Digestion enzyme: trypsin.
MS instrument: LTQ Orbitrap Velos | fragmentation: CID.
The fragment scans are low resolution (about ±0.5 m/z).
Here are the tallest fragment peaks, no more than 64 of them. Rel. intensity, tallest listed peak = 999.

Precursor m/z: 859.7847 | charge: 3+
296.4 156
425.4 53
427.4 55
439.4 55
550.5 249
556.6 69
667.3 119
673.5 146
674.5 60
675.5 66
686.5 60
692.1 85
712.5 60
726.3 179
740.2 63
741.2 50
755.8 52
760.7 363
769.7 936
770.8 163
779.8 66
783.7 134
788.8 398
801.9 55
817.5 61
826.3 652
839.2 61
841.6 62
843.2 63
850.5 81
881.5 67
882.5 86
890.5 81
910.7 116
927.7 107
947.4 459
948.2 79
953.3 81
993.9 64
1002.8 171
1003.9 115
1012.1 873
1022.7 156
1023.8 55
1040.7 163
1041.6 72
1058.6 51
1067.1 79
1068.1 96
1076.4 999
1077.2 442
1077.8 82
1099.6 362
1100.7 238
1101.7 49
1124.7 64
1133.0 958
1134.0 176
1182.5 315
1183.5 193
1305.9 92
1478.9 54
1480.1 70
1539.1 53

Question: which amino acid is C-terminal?
Lysine [K].

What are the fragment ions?
673.5 [y6], 1002.8 [y9], 1099.6 [y10], 550.5 [y10 2+], 769.7 [y14 2+], 826.3 [y15 2+], 947.4 [y17 2+], 1076.4 [y19 2+], 1133.0 [y20 2+], 755.8 [y20 3+], 1182.5 [y21 2+], 427.4 [b4], 556.6 [b5], 927.7 [b8], 1040.7 [b9], 1478.9 [b13], 740.2 [b13 2+], 839.2 [b15 2+], 953.3 [b17 2+], 760.7 [y14-H2O 2+], 1067.1 [y19-H2O 2+], 296.4 [b3-H2O], 1022.7 [b9-H2O], 788.8 [b14 2+ or y21 3+], 674.5 [y6 13C], 1003.9 [y9 13C], 1023.8 [b9-H2O 13C], 1041.6 [b9 13C], 1100.7 [y10 13C]

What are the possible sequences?
LTVLEENQIPHGFPTIDMGPQLK - firm, 99%

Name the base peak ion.
The peak at m/z 1076.4 belongs to y19 2+, i.e. the last 19 residues (EENQIPHGFPTIDMGPQLK), charge 2+.

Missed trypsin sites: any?
No site was missed.